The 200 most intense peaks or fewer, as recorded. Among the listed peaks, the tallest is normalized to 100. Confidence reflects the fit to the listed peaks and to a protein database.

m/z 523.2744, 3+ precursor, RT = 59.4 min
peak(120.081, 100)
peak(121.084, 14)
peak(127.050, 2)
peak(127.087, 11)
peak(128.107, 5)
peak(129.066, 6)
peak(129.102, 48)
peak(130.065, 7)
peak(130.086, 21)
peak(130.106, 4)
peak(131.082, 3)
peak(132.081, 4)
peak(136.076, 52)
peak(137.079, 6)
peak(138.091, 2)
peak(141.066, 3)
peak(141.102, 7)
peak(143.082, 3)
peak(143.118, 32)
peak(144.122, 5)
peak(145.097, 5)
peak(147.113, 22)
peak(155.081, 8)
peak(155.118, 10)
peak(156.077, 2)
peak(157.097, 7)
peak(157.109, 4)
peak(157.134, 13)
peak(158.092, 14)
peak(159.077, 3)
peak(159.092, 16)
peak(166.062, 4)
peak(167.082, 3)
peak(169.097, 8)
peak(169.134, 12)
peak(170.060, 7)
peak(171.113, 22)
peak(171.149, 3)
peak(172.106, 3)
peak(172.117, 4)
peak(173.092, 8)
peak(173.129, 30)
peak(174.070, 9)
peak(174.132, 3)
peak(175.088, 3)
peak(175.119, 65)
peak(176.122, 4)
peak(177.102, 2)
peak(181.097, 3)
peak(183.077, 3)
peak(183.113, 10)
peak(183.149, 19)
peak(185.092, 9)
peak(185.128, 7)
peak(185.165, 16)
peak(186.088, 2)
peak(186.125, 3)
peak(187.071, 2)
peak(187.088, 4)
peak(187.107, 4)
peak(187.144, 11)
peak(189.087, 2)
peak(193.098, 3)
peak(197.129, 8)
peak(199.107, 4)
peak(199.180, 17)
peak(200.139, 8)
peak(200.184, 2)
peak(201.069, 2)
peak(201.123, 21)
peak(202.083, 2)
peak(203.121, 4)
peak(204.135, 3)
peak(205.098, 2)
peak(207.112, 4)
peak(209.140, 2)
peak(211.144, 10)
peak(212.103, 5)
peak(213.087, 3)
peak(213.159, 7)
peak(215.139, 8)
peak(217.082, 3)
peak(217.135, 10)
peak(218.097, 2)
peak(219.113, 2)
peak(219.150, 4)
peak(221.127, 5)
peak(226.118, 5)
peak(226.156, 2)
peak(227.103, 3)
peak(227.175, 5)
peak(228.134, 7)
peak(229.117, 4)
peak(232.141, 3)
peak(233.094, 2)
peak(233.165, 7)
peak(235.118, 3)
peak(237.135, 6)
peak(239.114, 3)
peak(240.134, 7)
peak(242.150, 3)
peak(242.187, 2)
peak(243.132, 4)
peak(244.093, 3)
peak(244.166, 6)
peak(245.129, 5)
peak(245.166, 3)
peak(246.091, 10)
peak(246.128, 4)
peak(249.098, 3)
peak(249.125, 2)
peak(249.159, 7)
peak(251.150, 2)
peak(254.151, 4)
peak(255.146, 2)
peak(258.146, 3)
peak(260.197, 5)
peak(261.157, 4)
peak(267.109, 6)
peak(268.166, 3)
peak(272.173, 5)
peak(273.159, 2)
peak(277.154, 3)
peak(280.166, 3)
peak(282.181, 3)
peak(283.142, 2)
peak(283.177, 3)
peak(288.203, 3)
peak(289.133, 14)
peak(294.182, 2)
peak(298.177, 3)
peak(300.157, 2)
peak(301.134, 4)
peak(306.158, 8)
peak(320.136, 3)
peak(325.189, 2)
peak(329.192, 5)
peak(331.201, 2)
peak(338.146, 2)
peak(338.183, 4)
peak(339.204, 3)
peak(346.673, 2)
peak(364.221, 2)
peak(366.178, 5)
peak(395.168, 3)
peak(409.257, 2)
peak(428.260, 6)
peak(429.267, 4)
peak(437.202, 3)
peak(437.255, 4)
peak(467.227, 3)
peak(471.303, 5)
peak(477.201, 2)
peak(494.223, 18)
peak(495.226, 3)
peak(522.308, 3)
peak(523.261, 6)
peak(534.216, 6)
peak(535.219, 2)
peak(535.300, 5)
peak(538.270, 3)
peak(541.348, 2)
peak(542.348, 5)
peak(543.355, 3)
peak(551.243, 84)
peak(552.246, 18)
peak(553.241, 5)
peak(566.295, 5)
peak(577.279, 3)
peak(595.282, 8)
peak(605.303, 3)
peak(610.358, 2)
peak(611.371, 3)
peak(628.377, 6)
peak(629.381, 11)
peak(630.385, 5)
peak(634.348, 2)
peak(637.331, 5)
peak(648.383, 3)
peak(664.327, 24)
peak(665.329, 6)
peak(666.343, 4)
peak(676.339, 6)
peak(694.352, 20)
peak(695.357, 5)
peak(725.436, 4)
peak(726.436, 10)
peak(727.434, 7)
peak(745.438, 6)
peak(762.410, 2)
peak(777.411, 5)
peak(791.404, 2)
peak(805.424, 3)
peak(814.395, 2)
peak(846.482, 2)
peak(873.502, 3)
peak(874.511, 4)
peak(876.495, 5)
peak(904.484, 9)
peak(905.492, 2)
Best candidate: VTVHEAGPLLGGMMR
Confidence: 99%
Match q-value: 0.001
Observed mass: 1566.801 Da
Order not shown by the fragments: V1-T2, V3-H4
Annotation:
y1-H2O 157.109
y1-NH3 158.092
a2 173.129
a2 isotope 174.132
y1 175.119
y1 isotope 176.122
b2-H2O 183.113
b2 201.123
internal AGP 226.118
internal LGG 228.134
internal GGM 246.091
internal GPL 268.166
b3-H2O 282.181
y2-NH3 289.133
y2 306.158
internal HEA-H2O 320.136
internal HEA 338.146
internal TVH 338.183
internal AGPL 339.204
internal VHE 366.178
internal HEAG 395.168
a4 409.257
y3 437.202
b4 437.255
internal TVHE 467.227
y4 494.223
y4 isotope 495.226
y5-NH3 534.216
y5-NH3 isotope 535.219
y5 551.243
y5 isotope 552.246
b5 566.295
b6 637.331
y6 664.327
y6 isotope 665.329
b7-H2O 676.339
b7 694.352
b7 isotope 695.357
y7 777.411
b8 791.404
a9 876.495
b9 904.484
b9 isotope 905.492

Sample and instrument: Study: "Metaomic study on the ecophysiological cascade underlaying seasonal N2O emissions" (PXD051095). Sample conditions: organism: wastewater treatment plant microbial community; extract: total protein, tryptic peptides. The sample was digested using trypsin. MS2 spectra: HCD, acquired on Q Exactive Plus.